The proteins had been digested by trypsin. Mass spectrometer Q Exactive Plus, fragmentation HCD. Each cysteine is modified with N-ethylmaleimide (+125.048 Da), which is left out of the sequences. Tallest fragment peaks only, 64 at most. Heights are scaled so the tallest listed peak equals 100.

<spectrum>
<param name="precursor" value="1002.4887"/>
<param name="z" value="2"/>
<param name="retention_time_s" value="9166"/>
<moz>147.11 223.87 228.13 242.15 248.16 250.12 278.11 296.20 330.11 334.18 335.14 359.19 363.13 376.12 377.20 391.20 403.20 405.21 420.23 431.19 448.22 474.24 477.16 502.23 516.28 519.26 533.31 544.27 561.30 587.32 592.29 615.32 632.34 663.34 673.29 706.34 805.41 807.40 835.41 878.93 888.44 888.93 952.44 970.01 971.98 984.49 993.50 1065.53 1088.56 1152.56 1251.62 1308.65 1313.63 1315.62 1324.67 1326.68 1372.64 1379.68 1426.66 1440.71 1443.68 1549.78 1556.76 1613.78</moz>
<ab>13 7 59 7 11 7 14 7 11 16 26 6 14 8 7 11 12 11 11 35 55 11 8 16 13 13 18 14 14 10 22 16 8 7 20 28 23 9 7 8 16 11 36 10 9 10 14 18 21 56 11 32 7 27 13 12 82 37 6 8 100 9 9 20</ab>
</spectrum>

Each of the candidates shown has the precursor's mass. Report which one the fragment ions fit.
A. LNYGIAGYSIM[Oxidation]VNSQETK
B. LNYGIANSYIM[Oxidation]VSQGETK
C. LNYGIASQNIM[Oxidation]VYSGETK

The answer is A. Matches (b and y ions) = 20 for A, 14 for B and 14 for C.

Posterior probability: 0.98
Fragment annotation: 147.11: y1; 228.13: b2; 242.15: GIA internal; 248.16: y2; 250.12: NY-CO internal; 278.11: NY internal; 334.18: YGI internal; 335.14: NYG internal; 359.19: y3-H2O; 377.20: y3; 391.20: b3; 405.21: YGIA internal; 420.23: a4; 431.19: b4-NH3; 448.22: b4; 474.24: IM[Oxidation]VN internal; 533.31: a5; 544.27: b5-NH3; 561.30: b5; 592.29: y5; 615.32: b6-NH3; 632.34: b6; 706.34: y6; 805.41: y7; 835.41: b8-NH3; 888.44: y8-CH4SO; 888.93: y16^2; 952.44: y8; 1065.53: y9; 1088.56: y10-CH4SO; 1152.56: y10; 1251.62: y11-CH4SO; 1308.65: y12-CH4SO; 1315.62: y11; 1372.64: y12; 1379.68: y13-CH4SO; 1426.66: y13-NH3; 1443.68: y13; 1549.78: y15-CH4SO; 1556.76: y14; 1613.78: y15